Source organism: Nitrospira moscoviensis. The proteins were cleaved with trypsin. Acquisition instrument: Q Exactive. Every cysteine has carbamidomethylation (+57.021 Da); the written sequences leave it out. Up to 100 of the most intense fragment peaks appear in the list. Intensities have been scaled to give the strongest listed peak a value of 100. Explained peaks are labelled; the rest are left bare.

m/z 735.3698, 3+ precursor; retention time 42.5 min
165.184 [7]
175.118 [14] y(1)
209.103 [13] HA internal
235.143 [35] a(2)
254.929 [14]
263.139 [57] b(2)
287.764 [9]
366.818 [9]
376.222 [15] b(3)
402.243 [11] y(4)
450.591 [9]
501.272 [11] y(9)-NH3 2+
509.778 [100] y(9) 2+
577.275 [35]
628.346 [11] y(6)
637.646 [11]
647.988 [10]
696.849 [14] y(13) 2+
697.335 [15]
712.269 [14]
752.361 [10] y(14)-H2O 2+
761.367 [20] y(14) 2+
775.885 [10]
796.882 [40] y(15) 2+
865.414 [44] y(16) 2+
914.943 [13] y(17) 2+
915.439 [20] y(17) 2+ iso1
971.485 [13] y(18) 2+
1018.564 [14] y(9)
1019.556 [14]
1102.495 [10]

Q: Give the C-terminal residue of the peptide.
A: R = arginine.

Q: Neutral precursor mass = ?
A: By the relation M = (m/z − 1.00728) × 3, M is 2203.088 Da.

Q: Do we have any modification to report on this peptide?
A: No, none.

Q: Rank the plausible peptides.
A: YVIVHAEGMADHPRPELGGR (prob. 99%)

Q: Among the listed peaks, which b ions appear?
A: b2 and b3.